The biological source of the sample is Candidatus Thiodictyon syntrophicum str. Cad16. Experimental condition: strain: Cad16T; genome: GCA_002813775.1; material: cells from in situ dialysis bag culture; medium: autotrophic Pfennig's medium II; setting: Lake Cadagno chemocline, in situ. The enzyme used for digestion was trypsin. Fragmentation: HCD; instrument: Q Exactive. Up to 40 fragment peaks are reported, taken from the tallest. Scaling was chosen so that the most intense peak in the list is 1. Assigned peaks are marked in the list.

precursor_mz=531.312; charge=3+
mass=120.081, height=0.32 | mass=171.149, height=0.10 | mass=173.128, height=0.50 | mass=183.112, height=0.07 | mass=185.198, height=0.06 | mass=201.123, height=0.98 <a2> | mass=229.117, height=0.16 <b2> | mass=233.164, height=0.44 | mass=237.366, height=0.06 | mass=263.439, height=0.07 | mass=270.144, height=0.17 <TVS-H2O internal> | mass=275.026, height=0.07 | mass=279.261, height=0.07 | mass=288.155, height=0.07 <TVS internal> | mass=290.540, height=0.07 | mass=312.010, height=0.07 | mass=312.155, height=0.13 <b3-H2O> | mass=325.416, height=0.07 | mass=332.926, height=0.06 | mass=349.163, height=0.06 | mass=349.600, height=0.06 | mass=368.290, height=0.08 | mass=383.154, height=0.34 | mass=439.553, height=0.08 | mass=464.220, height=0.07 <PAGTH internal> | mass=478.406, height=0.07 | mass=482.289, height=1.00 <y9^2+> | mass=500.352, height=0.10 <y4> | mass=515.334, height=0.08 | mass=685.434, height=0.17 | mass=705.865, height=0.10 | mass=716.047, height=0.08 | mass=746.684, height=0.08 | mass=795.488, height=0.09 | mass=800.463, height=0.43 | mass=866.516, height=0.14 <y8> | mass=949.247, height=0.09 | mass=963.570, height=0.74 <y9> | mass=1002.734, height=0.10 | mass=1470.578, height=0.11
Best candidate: DLTVSIPAGTHVLIR, 90%
Modified residues: none
Molecular formula: C71H122N20O21
Intensity explained: 47%
Backbone bonds with an ion: 4 of 14
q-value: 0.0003
Protein: ABC transporter (THSYN_09825, A0A2K8U725)
Taxon: Candidatus Thiodictyon
Order not fixed by the main ion series: D1-L2, T3-I6, A8-H11, V12-R15